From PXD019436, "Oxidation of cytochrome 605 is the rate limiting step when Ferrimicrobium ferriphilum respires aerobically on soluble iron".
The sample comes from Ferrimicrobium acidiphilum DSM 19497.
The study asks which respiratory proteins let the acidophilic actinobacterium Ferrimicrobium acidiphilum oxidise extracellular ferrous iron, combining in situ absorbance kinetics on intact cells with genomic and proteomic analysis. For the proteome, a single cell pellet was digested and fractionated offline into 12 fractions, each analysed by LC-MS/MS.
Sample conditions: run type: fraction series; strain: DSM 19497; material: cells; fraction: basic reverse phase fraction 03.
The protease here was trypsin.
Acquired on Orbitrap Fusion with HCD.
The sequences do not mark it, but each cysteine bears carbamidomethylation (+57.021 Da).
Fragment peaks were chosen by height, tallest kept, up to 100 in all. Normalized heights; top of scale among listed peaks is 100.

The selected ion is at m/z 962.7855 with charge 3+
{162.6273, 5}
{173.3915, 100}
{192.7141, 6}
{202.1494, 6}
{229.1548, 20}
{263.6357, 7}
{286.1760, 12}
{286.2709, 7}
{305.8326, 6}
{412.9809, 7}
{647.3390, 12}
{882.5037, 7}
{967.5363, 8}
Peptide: VNPWIDLGFDYWVENYNNPTYGPL (uncertain, 60%)
Neutral mass: 2885.335 Da
Fragment ions:
y2 229.1548
y3 286.1760
y6 647.3390